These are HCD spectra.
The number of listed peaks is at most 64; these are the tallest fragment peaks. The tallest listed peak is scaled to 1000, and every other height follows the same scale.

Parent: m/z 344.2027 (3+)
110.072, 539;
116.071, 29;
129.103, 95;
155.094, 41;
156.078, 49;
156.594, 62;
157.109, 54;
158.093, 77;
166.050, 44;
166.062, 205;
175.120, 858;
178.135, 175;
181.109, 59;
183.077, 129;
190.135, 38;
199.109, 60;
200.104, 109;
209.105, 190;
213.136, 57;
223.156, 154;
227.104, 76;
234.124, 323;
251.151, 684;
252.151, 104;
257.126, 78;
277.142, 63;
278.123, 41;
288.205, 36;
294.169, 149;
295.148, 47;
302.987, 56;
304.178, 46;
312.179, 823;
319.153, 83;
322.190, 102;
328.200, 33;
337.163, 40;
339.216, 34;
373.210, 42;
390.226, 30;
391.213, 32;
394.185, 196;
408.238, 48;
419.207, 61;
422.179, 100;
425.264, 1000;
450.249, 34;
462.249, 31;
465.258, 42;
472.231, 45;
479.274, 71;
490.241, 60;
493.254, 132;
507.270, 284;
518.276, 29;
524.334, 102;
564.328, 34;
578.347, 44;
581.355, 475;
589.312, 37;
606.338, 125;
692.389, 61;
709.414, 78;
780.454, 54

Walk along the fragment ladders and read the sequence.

The precursor ion at m/z 344.2027 carries charge 3+, so its neutral mass is 1029.586 Da.

y series, reading in from the C-terminus, initial value water plus a proton (19.018):
y1 175.120: +156.102 = R
y2 312.179: +137.059 = H
y3 425.264: +113.085 = L/I
y4 524.334: +99.070 = V
y5 581.355: +57.021 = G
y6 709.414: +128.059 = Q
y7 780.454: +71.040 = A
The gap from the last y ion to the whole peptide (MH+) is 250.14, which corresponds to a gap, perhaps H + L/I

In the b series, reading runs from the N-terminus and begins at a proton (1.007):
b2 251.151: +250.144 = a gap, perhaps H + L/I
b3 322.190: +71.039 = A
b4 450.249: +128.059 = Q
b5 507.270: +57.021 = G
b6 606.338: +99.068 = V
Mass difference, last b ion to MH+ minus H2O: 406.24 = a gap, not read here

Together the steps give <250.144>AQGVLHR, with each open stretch written as its mass. Any L could be I.

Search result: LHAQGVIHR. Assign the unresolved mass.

LH accounts for the 250.144 gap (calc. 250.143).
Calculated mass 1029.583 Da; observed 1029.586 Da.

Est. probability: 0.99
What each peak is: immonium H = 110.07, y2++ = 156.59, y1-H2O = 157.11, y1-NH3 = 158.09, y1 = 175.12, int HA-CO = 181.11, int AQ = 200.10, int HA = 209.11, y3++ = 213.14, a2 = 223.16, b2 = 251.15, int AQG = 257.13, y2-H2O = 294.17, b3-H2O = 304.18, y2 = 312.18, b3 = 322.19, int HAQ = 337.16, int HAQG = 394.19, y3-NH3 = 408.24, y3 = 425.26, b4 = 450.25, a5 = 479.27, b5-NH3 = 490.24, b5 = 507.27, y4 = 524.33, y5-NH3 = 564.33, a6 = 578.35, y5 = 581.36, b6-NH3 = 589.31, b6 = 606.34, y6-NH3 = 692.39, y6 = 709.41, y7 = 780.45